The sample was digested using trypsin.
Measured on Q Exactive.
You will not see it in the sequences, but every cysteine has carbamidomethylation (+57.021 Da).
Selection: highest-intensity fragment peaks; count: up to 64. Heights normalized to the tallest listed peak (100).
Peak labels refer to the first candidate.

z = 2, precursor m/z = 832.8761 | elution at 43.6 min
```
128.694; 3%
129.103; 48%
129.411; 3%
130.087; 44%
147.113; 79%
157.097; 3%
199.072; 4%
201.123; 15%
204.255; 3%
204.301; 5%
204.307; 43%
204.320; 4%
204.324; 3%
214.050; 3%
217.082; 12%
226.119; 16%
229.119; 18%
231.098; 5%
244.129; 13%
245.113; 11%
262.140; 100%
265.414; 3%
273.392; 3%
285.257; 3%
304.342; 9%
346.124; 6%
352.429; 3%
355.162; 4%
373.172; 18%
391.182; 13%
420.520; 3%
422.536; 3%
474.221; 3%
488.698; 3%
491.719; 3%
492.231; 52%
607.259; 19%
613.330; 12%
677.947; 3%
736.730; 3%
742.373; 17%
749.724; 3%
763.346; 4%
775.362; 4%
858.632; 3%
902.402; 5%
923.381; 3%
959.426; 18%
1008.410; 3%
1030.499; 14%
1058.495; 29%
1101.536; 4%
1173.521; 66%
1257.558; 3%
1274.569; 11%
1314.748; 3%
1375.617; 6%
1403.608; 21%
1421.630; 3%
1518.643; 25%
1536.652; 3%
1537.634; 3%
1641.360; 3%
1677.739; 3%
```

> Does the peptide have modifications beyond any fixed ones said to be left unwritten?
Yes, the peptide carries deamidation on Q12.

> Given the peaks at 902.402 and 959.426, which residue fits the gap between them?
Difference 57.024, in line with glycine (G) (residue mass 57.021).

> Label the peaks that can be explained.
147.11: y1+ | 262.14: y2+ | 391.18: y3+ | 492.23: y4+ | 607.26: y5+ | 763.35: y7+ | 923.38: y8+ | 775.36: y13++ | 229.12: b2+ | 613.33: b5+ | 742.37: b6+ | 902.40: b7+ | 959.43: b8+ | 1058.50: b9+ | 1173.52: b10+ | 1274.57: b11+ | 1403.61: b12+ | 1518.64: b13+ | 129.10: y1-H2O+ | 130.09: y1-NH3+ | 244.13: y2-H2O+ | 245.11: y2-NH3+ | 373.17: y3-H2O+ | 474.22: y4-H2O+ | 201.12: a2+ | 1030.50: a9+ | 1375.62: a12+ | 157.10: GV internal | 199.07: DT-H2O internal | 217.08: DT internal | 231.10: TQ[Deamidated] internal | 346.12: DTQ[Deamidated] internal

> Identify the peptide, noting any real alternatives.
DLIRDECGVDTQ[Deamidated]DK - high

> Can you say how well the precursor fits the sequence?
Calc. m/z 832.8752, error +1.0 ppm.

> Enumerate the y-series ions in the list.
y1, y2, y3, y4, y5, y7, y8 and y13.